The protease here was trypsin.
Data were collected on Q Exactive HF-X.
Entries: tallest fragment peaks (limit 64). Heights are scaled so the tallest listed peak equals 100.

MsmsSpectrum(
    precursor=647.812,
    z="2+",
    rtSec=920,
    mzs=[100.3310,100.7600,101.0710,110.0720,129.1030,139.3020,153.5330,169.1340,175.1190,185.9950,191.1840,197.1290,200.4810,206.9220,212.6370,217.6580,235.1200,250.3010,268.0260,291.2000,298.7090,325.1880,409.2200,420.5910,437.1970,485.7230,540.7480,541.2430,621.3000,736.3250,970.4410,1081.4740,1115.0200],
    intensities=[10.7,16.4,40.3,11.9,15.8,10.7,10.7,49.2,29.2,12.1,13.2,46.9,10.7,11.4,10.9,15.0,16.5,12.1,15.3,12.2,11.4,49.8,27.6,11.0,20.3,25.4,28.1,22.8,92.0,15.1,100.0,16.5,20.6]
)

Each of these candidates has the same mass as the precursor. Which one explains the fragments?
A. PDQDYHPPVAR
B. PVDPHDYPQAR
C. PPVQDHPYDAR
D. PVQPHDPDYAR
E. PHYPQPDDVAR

Choice D, PVQPHDPDYAR.

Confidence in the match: 99%
Ion assignments:
175.1190 → y1
409.2200 → y3
621.3000 → y5
736.3250 → y6
437.1970 → y7²⁺
970.4410 → y8
485.7230 → y8²⁺
197.1290 → b2
325.1880 → b3
1081.4740 → y9-NH3
540.7480 → y9-H2O²⁺
541.2430 → y9-NH3²⁺
169.1340 → a2
235.1200 → int PH
101.0710 → imm(Q)
110.0720 → imm(H)